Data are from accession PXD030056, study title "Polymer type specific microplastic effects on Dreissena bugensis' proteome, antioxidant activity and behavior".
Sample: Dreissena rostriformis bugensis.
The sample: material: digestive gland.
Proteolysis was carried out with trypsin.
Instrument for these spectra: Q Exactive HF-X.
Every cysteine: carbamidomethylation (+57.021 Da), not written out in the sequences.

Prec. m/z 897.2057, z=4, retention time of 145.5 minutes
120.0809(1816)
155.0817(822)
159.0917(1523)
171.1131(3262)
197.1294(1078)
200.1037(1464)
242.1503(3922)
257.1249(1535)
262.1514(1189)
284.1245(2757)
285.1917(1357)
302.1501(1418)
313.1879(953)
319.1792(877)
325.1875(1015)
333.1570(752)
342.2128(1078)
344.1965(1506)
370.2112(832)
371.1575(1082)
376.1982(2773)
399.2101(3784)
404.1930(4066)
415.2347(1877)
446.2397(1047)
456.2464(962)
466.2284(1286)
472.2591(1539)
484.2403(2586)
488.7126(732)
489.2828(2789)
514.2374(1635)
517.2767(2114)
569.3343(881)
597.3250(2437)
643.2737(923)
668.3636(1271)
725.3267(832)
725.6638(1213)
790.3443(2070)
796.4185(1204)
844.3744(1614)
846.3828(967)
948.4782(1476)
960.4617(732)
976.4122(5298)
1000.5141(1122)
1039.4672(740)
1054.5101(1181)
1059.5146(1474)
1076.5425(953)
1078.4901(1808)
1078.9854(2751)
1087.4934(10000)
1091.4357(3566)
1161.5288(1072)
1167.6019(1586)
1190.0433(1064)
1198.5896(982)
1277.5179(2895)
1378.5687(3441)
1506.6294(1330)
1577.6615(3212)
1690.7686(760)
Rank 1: LCNYHGVPLIPFGSGTGLEGGVNAVQGGLCLDVSK - 0.60
Marked peaks:
* 446.2397 = y8++
* 948.4782 = y9
* 1076.5425 = y10
* 1059.5146 = y22++
* 844.3744 = b7
* 1054.5101 = b9
* 1167.6019 = b10
* 466.2284 = y9-NH3++
* 120.0809 = immonium F